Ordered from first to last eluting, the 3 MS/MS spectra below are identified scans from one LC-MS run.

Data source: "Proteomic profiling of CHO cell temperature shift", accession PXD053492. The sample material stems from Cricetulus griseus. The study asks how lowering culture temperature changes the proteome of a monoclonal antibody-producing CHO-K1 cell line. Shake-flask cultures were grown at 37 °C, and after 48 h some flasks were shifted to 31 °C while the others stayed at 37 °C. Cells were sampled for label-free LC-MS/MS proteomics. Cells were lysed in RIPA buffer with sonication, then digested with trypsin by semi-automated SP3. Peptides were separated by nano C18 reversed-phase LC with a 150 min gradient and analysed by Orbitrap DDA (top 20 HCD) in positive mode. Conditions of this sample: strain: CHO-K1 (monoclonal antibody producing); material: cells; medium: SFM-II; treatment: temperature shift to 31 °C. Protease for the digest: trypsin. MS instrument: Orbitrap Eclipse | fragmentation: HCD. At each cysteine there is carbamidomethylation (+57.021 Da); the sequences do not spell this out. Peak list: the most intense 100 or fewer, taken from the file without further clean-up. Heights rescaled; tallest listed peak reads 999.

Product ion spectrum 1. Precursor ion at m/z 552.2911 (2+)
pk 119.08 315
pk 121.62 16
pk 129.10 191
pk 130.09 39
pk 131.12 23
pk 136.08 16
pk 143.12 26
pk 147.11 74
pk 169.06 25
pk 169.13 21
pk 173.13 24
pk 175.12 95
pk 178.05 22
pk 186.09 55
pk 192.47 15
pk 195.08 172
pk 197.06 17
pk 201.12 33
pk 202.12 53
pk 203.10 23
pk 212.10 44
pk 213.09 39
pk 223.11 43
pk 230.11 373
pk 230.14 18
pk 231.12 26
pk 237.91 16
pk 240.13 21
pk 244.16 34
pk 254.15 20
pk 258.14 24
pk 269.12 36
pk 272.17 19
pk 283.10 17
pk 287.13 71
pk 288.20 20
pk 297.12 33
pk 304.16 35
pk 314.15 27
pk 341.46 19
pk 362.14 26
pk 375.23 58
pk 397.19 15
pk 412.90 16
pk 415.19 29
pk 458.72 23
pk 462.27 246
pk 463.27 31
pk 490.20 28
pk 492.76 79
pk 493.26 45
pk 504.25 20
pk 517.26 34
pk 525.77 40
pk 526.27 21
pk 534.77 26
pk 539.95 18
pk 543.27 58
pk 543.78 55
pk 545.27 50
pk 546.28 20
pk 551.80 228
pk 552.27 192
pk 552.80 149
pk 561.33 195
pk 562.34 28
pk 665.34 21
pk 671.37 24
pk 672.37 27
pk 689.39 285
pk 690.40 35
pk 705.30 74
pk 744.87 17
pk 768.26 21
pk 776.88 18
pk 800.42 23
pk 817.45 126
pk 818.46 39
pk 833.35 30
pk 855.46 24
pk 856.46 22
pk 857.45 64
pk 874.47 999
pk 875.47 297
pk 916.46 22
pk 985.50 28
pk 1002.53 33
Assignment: TQGQQVSSLR, secure
Modifications: none
Error: -4.9 ppm
Backbone bonds with an ion: 9 of 9
Protein's organism: Cricetulus griseus
Labelled peaks:
int SL-CO 173.13
y1 175.12
int QG 186.09
int SL 201.12
a2 202.12
b2-H2O 212.10
b2-NH3 213.09
b2 230.11
b2 isotope 231.12
b3-H2O 269.12
b3 287.13
y2 288.20
int QGQ 314.15
y3 375.23
b4 415.19
y4 462.27
y4 isotope 463.27
y9-H2O++ 492.76
y9-H2O++ isotope 493.26
precursor-NH3++ 543.78
y5 561.33
y5 isotope 562.34
y6-NH3 672.37
y6 689.39
y6 isotope 690.40
y7-NH3 800.42
y7 817.45
y7 isotope 818.46
y8-NH3 857.45
y8 874.47
y8 isotope 875.47
y9-NH3 985.50
y9 1002.53

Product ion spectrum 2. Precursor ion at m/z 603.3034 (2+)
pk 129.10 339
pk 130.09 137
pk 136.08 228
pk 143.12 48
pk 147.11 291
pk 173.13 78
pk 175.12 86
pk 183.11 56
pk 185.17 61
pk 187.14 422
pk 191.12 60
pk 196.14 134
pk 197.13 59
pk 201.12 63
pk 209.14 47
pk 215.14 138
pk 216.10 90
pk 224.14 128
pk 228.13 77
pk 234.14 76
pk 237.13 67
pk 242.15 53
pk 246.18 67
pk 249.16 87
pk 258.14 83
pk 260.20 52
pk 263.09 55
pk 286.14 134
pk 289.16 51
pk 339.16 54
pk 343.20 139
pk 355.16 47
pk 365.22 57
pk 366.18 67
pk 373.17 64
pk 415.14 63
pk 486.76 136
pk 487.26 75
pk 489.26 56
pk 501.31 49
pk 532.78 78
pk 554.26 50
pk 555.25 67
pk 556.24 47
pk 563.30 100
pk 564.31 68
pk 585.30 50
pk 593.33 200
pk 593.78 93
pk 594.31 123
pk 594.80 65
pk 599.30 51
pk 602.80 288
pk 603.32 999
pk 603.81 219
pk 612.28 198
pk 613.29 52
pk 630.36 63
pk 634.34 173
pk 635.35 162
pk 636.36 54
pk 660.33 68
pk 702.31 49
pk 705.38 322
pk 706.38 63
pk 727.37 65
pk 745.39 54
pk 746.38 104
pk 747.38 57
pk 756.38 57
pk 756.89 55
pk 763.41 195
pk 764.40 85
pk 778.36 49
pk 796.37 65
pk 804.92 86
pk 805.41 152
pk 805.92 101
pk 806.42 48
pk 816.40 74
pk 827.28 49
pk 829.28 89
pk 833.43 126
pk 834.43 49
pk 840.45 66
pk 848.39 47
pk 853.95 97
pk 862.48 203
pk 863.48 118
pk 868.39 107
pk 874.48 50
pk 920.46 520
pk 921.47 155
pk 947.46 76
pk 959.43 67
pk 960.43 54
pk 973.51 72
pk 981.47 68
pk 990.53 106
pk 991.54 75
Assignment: DGISQAASEISK, secure
Modifications: none
Error: -1.1 ppm
Backbone bonds with an ion: 7 of 11
Labelled peaks:
y1-H2O 129.10
y1-NH3 130.09
y1 147.11
y2 234.14
a3 258.14
b3 286.14
b4-H2O 355.16
b4 373.17
b6-H2O 554.26
y5 563.30
y6 634.34
y7 705.38
y7 isotope 706.38
y8-NH3 816.40
y8 833.43
y8 isotope 834.43
y9 920.46
y9 isotope 921.47
Looks chimeric with: TLQVQAAQFAK, 2+, precursor 602.83. Ions: b2 215.14, b3 343.20, y3 365.22, y5 564.31, y6 635.35, y7 763.41, b8 840.45, y8 862.48, y9 990.53

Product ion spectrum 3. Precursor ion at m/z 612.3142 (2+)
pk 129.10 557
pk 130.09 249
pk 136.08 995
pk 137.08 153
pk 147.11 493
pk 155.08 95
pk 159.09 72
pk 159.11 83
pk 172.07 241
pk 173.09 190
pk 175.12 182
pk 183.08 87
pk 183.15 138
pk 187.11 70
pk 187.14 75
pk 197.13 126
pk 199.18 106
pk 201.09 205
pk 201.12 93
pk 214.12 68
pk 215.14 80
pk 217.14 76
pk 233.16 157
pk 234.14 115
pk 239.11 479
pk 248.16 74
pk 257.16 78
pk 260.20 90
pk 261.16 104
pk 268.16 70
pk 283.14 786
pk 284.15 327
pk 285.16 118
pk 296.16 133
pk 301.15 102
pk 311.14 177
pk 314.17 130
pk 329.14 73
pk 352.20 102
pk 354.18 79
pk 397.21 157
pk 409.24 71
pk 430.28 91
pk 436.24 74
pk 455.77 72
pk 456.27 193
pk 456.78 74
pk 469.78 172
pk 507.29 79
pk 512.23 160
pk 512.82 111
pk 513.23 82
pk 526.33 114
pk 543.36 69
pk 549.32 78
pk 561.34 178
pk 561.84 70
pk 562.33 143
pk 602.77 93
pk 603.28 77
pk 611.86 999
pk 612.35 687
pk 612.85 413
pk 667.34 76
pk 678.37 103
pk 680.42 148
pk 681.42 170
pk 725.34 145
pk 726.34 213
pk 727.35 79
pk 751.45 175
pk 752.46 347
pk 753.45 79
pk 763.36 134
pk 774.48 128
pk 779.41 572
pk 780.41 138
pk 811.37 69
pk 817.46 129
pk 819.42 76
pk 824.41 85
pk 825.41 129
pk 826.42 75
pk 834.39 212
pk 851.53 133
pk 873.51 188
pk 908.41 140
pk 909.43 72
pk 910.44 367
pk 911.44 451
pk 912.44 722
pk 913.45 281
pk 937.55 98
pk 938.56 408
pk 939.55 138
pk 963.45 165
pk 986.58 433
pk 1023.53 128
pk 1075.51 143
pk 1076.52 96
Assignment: EALMTELSTTK, probable
Modifications: none
Error: +1.9 ppm
Backbone bonds with an ion: 8 of 10
Labelled peaks:
y1-H2O 129.10
y1-NH3 130.09
y1 147.11
a2 173.09
b2-H2O 183.08
b2 201.09
y2 248.16
b3-H2O 296.16
b3 314.17
y4 436.24
y5 549.32
y6 678.37
y7 779.41
y7 isotope 780.41
y8 910.44
y9 1023.53
Looks chimeric with: FYSVNVDYSK, 2+, precursor 611.29. Ions: y2 234.14, b2 311.14, y3 397.21, y4 512.23, y6 725.34, y7 824.41, y8 911.44